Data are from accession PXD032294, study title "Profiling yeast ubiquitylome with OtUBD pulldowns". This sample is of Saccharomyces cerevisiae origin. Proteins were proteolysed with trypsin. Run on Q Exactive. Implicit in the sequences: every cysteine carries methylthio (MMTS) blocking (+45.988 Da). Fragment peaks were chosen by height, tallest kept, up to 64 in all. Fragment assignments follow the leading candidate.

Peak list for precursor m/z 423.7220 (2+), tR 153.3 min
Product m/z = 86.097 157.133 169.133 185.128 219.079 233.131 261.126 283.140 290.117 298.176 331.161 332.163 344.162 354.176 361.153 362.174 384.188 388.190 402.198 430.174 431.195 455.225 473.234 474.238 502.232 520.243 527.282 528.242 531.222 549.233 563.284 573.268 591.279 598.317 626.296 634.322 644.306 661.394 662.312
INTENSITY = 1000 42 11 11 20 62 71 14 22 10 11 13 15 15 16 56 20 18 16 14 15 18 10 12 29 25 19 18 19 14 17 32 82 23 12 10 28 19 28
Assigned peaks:
ion	m/z
b2 +M[Oxidation]A	219.079
b3 +L	332.163
internal-AL-CO	157.133
internal-AL	185.128
L/I immonium	86.097
Candidate: M[Oxidation]ALPPSSK, possible